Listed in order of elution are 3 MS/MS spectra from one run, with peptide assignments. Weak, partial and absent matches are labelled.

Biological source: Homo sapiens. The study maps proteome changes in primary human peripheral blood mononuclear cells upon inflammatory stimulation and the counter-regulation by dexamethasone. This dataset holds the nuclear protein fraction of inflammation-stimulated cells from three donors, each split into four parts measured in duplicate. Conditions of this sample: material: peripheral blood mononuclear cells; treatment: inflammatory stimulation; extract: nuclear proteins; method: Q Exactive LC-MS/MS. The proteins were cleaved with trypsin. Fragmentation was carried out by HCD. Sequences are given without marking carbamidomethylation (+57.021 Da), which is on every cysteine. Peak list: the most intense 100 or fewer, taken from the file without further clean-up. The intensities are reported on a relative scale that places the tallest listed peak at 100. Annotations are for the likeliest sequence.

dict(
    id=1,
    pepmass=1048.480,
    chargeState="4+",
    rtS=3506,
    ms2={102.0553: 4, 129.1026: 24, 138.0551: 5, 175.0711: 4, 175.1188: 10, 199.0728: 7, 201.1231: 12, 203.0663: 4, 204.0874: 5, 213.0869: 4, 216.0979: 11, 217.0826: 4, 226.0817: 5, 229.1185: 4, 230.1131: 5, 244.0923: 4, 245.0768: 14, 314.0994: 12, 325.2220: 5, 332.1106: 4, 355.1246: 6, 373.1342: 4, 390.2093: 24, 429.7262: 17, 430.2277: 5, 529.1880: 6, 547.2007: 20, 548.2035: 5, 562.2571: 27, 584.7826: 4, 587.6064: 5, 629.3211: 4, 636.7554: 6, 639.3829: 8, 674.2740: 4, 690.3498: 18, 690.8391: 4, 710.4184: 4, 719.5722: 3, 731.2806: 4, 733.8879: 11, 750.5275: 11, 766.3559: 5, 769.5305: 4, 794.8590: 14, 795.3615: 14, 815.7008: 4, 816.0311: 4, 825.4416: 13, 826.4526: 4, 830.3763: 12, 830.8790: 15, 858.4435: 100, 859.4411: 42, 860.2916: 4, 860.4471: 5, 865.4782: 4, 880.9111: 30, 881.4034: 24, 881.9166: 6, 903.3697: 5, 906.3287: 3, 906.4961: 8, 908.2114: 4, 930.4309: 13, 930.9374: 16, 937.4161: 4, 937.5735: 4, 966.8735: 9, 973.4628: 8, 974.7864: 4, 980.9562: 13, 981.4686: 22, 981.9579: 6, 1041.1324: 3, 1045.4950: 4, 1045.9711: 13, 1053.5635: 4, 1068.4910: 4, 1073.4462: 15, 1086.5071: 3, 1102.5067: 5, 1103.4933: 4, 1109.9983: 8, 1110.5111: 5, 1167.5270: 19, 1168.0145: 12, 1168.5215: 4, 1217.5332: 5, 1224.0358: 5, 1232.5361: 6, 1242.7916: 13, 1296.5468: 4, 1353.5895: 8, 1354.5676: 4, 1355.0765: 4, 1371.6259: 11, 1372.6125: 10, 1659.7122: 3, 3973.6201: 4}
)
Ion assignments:
858.4435 y8
859.4411 y8 isotope
880.9111 y17++
562.2571 y5
390.2093 y3
547.2007 b5
1167.5270 y22++
690.3498 y6
429.7262 y8++
930.9374 y18++ isotope
830.8790 y16++ isotope
795.3615 y15++ isotope
245.0768 int DE
794.8590 y15++
980.9562 y19++
930.4309 y18++
830.3763 y16++
314.0994 b3-H2O
201.1231 int TV
1371.6259 b14
216.0979 int NT
175.1188 y1
1353.5895 y25++
1109.9983 y21++
973.4628 y9
199.0728 int SE-H2O
529.1880 b5-H2O
355.1246 int DEQ-H2O
325.2220 int PVK
860.4471 y8 2nd isotope
1217.5332 y11
587.6064 y17+++
430.2277 y8++ isotope
230.1131 int TAG
1102.5067 y10
226.0817 int EN-H2O
548.2035 b5 isotope
766.3559 y14++
244.0923 int EN
1045.4950 y20++
373.1342 int DEQ
229.1185 int DL
217.0826 int SE
332.1106 b3
102.0553 Imm-E
203.0663 b2
175.0711 a2
1068.4910 b11-H2O
584.7826 b12-NH3++
213.0869 int DP
1086.5071 b11
Likeliest peptide: DSENTPVKGGTVADLDEQDEETVTAGGKEDEDPAKGDQSR picked at isotope +1
Posterior probability: 0.90
Backbone bonds with an ion: 23 of 39

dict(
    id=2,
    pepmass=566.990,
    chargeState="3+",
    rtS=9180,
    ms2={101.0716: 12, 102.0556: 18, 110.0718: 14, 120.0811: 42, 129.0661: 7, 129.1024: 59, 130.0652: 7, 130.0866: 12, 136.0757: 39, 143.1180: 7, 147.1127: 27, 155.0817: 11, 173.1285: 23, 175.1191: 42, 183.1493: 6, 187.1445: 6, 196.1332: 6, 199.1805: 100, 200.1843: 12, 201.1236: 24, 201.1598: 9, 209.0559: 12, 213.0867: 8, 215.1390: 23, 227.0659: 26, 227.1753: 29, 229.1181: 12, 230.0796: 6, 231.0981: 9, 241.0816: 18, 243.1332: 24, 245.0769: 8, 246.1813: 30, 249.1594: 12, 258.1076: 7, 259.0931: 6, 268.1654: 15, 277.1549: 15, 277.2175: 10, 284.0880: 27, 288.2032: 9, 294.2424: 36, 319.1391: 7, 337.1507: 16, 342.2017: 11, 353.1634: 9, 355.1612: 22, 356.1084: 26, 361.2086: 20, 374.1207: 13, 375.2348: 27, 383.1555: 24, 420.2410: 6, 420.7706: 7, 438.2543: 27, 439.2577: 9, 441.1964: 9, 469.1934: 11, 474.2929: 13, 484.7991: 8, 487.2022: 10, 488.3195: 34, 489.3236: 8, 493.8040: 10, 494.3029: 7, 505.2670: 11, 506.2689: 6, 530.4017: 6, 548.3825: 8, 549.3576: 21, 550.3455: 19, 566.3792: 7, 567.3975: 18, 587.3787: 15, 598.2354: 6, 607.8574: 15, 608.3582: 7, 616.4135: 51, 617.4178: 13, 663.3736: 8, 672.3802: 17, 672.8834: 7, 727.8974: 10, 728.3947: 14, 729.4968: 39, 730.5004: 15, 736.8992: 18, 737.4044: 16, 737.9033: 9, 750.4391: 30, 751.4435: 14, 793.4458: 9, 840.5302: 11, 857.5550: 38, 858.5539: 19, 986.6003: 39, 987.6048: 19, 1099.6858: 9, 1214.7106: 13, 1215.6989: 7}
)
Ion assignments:
199.1805 a2
616.4135 y5
175.1191 y1
729.4968 y6
986.6003 y8
857.5550 y7
488.3195 y4
227.1753 b2
375.2348 y3
356.1084 int EED-H2O
858.5539 y7 isotope
550.3455 y9++
987.6048 y8 isotope
736.8992 y12++
102.0556 Imm-E
672.3802 y11++
737.4044 y12++ isotope
730.5004 y6 isotope
607.8574 y10++
728.3947 y12-NH3++
617.4178 y5 isotope
1214.7106 y10
374.1207 int EED
200.1843 a2 isotope
101.0716 Imm-Q
840.5302 y7-NH3
493.8040 y8++
487.2022 int LEED
727.8974 y12-H2O++
737.9033 y12++ 2nd isotope
288.2032 y2
793.4458 y13++
1099.6858 y9
663.3736 y11-H2O++
489.3236 y4 isotope
484.7991 y8-H2O++
420.7706 y7-NH3++
608.3582 y10++ isotope
494.3029 y8++ isotope
672.8834 y11++ isotope
Likeliest peptide: ILEEDLEQIKLSLR
Posterior probability: 0.90
Backbone bonds with an ion: 13 of 13

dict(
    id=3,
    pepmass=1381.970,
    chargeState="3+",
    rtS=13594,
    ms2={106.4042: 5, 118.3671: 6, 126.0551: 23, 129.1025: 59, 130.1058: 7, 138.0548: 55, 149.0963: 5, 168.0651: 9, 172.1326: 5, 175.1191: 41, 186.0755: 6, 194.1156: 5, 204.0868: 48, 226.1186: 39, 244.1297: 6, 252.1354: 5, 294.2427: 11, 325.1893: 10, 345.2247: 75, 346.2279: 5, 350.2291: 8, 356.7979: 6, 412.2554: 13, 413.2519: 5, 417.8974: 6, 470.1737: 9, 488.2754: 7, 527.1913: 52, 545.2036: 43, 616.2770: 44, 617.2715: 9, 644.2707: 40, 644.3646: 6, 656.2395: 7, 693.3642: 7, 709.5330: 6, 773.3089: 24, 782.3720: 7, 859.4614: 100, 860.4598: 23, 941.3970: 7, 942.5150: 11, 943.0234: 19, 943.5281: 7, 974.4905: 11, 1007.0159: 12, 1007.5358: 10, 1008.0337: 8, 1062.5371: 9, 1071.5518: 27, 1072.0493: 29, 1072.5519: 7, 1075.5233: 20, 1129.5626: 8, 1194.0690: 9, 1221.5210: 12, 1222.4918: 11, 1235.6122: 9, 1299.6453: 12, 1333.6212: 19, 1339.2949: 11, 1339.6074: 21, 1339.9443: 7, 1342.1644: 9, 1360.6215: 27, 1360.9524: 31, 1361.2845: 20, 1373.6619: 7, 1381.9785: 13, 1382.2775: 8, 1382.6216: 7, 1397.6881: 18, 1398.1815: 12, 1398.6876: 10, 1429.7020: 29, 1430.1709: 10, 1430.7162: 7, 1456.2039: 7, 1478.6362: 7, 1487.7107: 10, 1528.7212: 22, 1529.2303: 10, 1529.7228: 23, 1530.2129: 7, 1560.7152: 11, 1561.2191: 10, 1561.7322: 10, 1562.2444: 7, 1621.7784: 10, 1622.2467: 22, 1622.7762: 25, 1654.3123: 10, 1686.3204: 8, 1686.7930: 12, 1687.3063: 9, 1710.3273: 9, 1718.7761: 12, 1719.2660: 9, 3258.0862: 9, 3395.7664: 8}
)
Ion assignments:
859.4614 y8
345.2247 y3
545.2036 b5-NH3
175.1191 y1
644.2707 b6-NH3
1072.0493 y19++ isotope
1071.5518 y19++
773.3089 b7-NH3
860.4598 y8 isotope
1075.5233 y10
943.0234 y17++ isotope
1333.6212 b12-H2O
1381.9785 precursor+++
412.2554 int NALL
1221.5210 b11-NH3
1007.0159 y18++
1299.6453 y12-NH3
974.4905 y9
942.5150 y17++
1062.5371 y19-H2O++
943.5281 y17++ 2nd isotope
1072.5519 y19++ 2nd isotope
1478.6362 b25++
644.3646 y6
346.2279 y3 isotope
Likeliest peptide: CTDKGVESVFDIM(+15.99)EMEDEERNALLQLTDSQIADVAR
Posterior probability: 0.55
Alternatives: CTDKGVESVFDIMEM(+15.99)EDEERNALLQLTDSQIADVAR (0.35)